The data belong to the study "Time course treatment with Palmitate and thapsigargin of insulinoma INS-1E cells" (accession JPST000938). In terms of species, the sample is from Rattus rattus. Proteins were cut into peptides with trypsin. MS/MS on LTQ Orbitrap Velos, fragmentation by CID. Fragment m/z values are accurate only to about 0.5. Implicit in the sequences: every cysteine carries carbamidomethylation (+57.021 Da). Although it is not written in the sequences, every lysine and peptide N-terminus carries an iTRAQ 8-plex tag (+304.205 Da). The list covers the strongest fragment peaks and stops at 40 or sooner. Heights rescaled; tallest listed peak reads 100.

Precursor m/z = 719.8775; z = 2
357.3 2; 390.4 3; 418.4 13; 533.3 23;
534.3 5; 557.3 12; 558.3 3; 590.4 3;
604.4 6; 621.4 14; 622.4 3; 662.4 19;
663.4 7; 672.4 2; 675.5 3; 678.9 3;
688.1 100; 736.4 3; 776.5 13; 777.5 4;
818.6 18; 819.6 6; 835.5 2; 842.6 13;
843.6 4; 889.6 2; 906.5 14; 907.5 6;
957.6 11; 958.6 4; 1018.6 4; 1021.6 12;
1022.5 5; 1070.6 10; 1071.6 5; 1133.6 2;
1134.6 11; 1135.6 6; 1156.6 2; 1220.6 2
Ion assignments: 621.4 (y5) | 736.4 (y6 +D) | 835.5 (y7 +V) | 906.5 (y8 +A) | 1021.6 (y9 +D) | 418.4 (b1 +I) | 604.4 (b3 +DA) | 818.6 (b5 +VD) | 889.6 (b6 +A) | 1018.6 (b7 +E) | 390.4 (a1) | 675.5 (a4) | 533.3 (b2 or y4-NH3) | 622.4 (y5 isotope) | 819.6 (b5 isotope) | 907.5 (y8 isotope) | 1022.5 (y9 isotope)
Sequence: IDAVDAEM[+15.9949]VR [99%]
Modified residues: oxidation on M8
Precursor mass error: -2.5 ppm
Share of listed intensity explained: 36%
Bonds covered: 7 of 9
Source protein: Mitochondrial-processing peptidase subunit beta (Pmpcb, Q03346)
Protein positions: 442-451
Order not shown by the fragments: M8-R10